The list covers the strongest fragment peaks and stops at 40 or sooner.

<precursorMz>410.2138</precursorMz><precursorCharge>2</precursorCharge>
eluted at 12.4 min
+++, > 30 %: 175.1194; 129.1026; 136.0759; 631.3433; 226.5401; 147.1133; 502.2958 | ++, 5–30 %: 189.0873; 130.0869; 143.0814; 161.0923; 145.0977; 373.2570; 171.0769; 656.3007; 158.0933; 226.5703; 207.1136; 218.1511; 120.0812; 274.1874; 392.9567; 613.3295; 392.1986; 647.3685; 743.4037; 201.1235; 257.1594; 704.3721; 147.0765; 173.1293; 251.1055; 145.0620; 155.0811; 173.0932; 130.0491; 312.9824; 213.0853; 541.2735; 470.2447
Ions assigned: y1 +R (175.1194); y2 +V (274.1874); y3 +V (373.2570); y4 +E (502.2958); y5 +E (631.3433); b2 +ST (189.0873); y1-NH3 (158.0933); y2-NH3 (257.1594); y5-H2O (613.3295); b2-H2O (171.0769); a2 (161.0923)
Ranked matches:
  STEEVVR (99%)
Elemental formula: C33H58N10O14; Theoretical neutral mass: 818.4134 Da; Protein: D-lactate dehydrogenase (cytochrome) (FOMPIDRAFT_129619, S8FJL4)

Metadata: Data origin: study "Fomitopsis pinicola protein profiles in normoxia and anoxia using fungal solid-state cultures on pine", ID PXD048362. The sample analysed here came from Fomitopsis pinicola. The digestion used trypsin. Which instrument? Orbitrap Exploris 480.